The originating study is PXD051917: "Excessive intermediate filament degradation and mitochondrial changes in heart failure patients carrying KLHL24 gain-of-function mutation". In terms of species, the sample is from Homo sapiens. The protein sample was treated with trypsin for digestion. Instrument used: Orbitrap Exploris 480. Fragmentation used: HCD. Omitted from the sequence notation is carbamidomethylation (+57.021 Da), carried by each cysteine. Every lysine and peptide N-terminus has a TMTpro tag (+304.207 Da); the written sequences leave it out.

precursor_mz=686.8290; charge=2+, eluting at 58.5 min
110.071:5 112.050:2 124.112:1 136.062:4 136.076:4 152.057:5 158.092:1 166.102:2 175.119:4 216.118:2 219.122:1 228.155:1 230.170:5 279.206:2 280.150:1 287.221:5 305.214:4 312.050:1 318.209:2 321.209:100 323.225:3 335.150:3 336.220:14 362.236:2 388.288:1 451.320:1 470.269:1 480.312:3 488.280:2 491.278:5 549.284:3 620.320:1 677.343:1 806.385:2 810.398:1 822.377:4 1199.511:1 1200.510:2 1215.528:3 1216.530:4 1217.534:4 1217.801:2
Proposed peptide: MDTTGVECR [probable, 90%]
Chemical formula: C48[13C]7H94N14[15N]2O20S2; Precursor mass error: -0.9 ppm; Backbone bonds with an ion: 4 of 8; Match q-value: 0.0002; Protein: Adenylate cyclase type 9 (ADCY9, O60503); Residues: 1197-1205; Taxon: Homo sapiens; Observed mass: 1371.643 Da; Residues the ladder does not order: M1-D2, T3-G5, V6-E7
Explained peaks:
110.071 5 unknown
112.050 2 unknown
124.112 1 unknown
136.062 4 unknown
136.076 4 unknown
152.057 5 unknown
158.092 1 y1-NH3+
166.102 2 unknown
175.119 4 y1+
216.118 2 unknown
219.122 1 unknown
228.155 1 unknown
230.170 5 unknown
279.206 2 unknown
280.150 1 unknown
287.221 5 unknown
305.214 4 tag ion
312.050 1 unknown
318.209 2 unknown
321.209 100 unknown
323.225 3 unknown
335.150 3 y2+
336.220 14 unknown
362.236 2 unknown
388.288 1 unknown
451.320 1 unknown
470.269 1 unknown
480.312 3 unknown
488.280 2 unknown
491.278 5 unknown
549.284 3 unknown
620.320 1 unknown
677.343 1 unknown
806.385 2 unknown
810.398 1 b5+
822.377 4 y7+
1199.511 1 unknown
1200.510 2 unknown
1215.528 3 unknown
1216.530 4 unknown
1217.534 4 unknown
1217.801 2 unknown